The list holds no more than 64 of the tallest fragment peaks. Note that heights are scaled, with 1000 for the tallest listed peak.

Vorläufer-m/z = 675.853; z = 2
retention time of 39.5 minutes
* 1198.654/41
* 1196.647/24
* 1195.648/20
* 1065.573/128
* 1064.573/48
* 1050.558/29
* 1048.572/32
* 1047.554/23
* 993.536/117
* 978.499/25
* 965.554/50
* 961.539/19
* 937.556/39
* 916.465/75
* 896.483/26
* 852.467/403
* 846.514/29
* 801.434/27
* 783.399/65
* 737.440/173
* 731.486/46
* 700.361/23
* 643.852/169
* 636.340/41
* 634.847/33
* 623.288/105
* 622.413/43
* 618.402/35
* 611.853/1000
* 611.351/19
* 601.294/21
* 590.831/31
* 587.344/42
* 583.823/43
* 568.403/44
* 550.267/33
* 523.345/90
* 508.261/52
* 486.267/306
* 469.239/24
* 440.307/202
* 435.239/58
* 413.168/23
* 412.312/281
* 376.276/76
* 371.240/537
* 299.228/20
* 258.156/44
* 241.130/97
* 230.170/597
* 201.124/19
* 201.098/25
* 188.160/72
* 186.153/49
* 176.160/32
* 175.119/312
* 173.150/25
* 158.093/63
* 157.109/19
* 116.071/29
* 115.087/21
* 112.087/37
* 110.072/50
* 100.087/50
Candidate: [TMT6plex]-PIM[Oxidation]VDDIM[Oxidation]R
Probability: 99%
Elemental formula: C54[13C]4H100N13[15N]O18S2; Theoretical neutral mass: 1349.6886 Da; Intensity explained: 57%; Bond coverage: 5 of 8; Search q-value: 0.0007; Measured neutral mass: 1349.691 Da
Matched peaks: 230.170 (cleaved tag); 371.240 (y3-CH4SO); 852.467 (b6-CH4SO); 175.119 (y1); 486.267 (y4-CH4SO); 412.312 (a2); 440.307 (b2); 737.440 (b5-CH4SO); 643.852 (precursor-CH4SO²⁺); 523.345 (b3-CH4SO); 916.465 (b6); 158.093 (y1-NH3); 435.239 (y3); 965.554 (b7-CH4SO); 258.156 (y2-CH4SO); 622.413 (b4-CH4SO); 587.344 (b3); 112.087 (Imm-R-NH3); 550.267 (y4); 801.434 (b5); 700.361 (y6-CH4SO); 601.294 (y5-CH4SO); 299.228 (a1); 157.109 (y1-H2O)

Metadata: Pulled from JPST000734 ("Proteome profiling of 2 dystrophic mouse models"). The sample was taken from Mus musculus. Sample conditions: strain: C57BL/6 background; material: tibialis anterior muscle; health: mixed: healthy and Duchenne muscular dystrophy models; time: 16 weeks of age; multiplexed genotypes: wild type, mdx, mdx52 (3 mice each); fraction: IEF fraction 28. Proteolysis was carried out with trypsin. Recorded with HCD fragmentation (instrument: Q Exactive).